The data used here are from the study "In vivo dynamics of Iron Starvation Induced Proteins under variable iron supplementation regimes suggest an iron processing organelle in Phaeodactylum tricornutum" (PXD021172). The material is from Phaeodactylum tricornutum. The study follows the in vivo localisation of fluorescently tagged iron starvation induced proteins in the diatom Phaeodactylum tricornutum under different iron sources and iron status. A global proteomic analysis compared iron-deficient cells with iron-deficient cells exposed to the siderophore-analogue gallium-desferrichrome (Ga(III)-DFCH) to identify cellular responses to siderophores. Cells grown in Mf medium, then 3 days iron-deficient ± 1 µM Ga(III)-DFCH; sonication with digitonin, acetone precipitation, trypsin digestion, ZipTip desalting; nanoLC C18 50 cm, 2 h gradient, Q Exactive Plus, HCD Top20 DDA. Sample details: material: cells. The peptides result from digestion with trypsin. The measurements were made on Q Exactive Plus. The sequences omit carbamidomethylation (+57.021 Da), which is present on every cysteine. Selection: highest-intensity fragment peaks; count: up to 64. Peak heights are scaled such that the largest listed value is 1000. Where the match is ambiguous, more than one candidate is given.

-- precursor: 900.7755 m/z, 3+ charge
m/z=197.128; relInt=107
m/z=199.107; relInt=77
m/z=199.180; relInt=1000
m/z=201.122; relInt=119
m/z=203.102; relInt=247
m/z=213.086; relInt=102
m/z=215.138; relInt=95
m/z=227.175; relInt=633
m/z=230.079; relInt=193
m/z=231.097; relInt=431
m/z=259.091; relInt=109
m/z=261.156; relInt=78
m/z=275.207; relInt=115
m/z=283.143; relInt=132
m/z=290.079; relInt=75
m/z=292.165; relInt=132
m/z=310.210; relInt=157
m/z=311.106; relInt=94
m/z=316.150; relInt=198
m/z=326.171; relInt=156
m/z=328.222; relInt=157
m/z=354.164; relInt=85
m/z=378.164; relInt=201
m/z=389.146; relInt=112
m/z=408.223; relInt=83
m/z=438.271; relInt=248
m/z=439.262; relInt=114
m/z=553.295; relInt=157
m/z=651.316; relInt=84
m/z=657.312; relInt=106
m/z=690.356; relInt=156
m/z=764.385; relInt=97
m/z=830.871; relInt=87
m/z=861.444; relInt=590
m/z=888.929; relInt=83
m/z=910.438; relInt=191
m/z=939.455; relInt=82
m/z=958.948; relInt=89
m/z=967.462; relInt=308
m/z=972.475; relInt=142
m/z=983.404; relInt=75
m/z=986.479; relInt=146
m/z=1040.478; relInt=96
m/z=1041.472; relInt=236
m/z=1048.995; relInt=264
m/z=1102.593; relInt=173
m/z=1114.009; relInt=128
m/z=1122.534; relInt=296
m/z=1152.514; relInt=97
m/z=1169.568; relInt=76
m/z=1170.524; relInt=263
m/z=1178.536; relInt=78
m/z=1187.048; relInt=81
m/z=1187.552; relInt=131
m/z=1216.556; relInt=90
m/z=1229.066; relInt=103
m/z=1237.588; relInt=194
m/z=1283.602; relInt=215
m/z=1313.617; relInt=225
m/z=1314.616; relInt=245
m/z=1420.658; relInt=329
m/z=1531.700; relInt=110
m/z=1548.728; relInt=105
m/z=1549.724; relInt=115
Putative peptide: LLTEFYGTNIQHIEMGYHDYKK (near certain, 99%)
Modified residues: none; Monoisotopic mass: 2699.3054 Da; Precursor error: -0.3 ppm; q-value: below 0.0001; Taxon: Phaeodactylum tricornutum; Neutral mass: 2699.305 Da
Fragment annotation:
m/z=197.128; relInt=107; label=int LT-H2O
m/z=199.107; relInt=77; label=none
m/z=199.180; relInt=1000; label=a2+
m/z=201.122; relInt=119; label=none
m/z=203.102; relInt=247; label=int TE-CO
m/z=213.086; relInt=102; label=int TE-H2O
m/z=215.138; relInt=95; label=int LT
m/z=227.175; relInt=633; label=b2+
m/z=230.079; relInt=193; label=none
m/z=231.097; relInt=431; label=int TE
m/z=259.091; relInt=109; label=none
m/z=261.156; relInt=78; label=none
m/z=275.207; relInt=115; label=y2+
m/z=283.143; relInt=132; label=none
m/z=290.079; relInt=75; label=none
m/z=292.165; relInt=132; label=int YK
m/z=310.210; relInt=157; label=b3-H2O+
m/z=311.106; relInt=94; label=none
m/z=316.150; relInt=198; label=none
m/z=326.171; relInt=156; label=none
m/z=328.222; relInt=157; label=b3+
m/z=354.164; relInt=85; label=none
m/z=378.164; relInt=201; label=int TEF
m/z=389.146; relInt=112; label=none
m/z=408.223; relInt=83; label=none
m/z=438.271; relInt=248; label=y3+
m/z=439.262; relInt=114; label=none
m/z=553.295; relInt=157; label=y4+
m/z=651.316; relInt=84; label=none
m/z=657.312; relInt=106; label=none
m/z=690.356; relInt=156; label=y5+
m/z=764.385; relInt=97; label=none
m/z=830.871; relInt=87; label=none
m/z=861.444; relInt=590; label=none
m/z=888.929; relInt=83; label=none
m/z=910.438; relInt=191; label=y7+
m/z=939.455; relInt=82; label=none
m/z=958.948; relInt=89; label=y16-NH3++
m/z=967.462; relInt=308; label=y16++
m/z=972.475; relInt=142; label=none
m/z=983.404; relInt=75; label=none
m/z=986.479; relInt=146; label=none
m/z=1040.478; relInt=96; label=y17-NH3++
m/z=1041.472; relInt=236; label=y8+
m/z=1048.995; relInt=264; label=y17++
m/z=1102.593; relInt=173; label=none
m/z=1114.009; relInt=128; label=y18-NH3++
m/z=1122.534; relInt=296; label=y18++
m/z=1152.514; relInt=97; label=y9-H2O+
m/z=1169.568; relInt=76; label=none
m/z=1170.524; relInt=263; label=y9+
m/z=1178.536; relInt=78; label=y19-NH3++
m/z=1187.048; relInt=81; label=y19++
m/z=1187.552; relInt=131; label=y19++ 13C
m/z=1216.556; relInt=90; label=none
m/z=1229.066; relInt=103; label=y20-NH3++
m/z=1237.588; relInt=194; label=none
m/z=1283.602; relInt=215; label=y10+
m/z=1313.617; relInt=225; label=none
m/z=1314.616; relInt=245; label=none
m/z=1420.658; relInt=329; label=y11+
m/z=1531.700; relInt=110; label=y12-NH3+
m/z=1548.728; relInt=105; label=y12+
m/z=1549.724; relInt=115; label=y12+ 13C